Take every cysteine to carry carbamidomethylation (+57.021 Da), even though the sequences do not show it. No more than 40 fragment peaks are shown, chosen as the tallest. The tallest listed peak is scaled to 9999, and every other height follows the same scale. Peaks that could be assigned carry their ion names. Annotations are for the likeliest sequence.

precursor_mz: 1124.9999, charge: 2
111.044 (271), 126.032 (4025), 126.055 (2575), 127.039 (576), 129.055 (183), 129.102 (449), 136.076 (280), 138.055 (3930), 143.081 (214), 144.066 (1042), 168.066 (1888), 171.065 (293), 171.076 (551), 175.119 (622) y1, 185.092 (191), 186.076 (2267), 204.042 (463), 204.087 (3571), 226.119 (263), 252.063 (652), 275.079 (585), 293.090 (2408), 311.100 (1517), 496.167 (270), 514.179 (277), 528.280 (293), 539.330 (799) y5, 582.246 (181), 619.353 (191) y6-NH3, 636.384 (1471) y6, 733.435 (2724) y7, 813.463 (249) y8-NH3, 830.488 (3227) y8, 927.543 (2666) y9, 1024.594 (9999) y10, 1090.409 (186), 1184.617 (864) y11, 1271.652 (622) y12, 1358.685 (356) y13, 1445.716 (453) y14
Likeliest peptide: SLSSSS[Phospho]SSSSSCPPPPPPPVAR picked at isotope +1 (unlikely); else S[Phospho]LSSSSSSSSSCPPPPPPPVAR picked at isotope +1 (unlikely); else SLSSSSSS[Phospho]SSSCPPPPPPPVAR picked at isotope +1 (unlikely); else SLSSSSS[Phospho]SSSSCPPPPPPPVAR picked at isotope +1 (unlikely)
Measured neutral mass: 2247.985 Da (M+1 peak)

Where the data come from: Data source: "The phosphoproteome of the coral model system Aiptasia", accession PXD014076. The sample was prepared from Exaiptasia diaphana. Recorded for this sample: material: whole anemones; extract: TiO2 phosphopeptide enrichment after high pH fractionation. Enzymatic digestion was performed using trypsin. These are deconvoluted peaks, so an ion of higher charge, the precursor included, can appear at its 1+ m/z.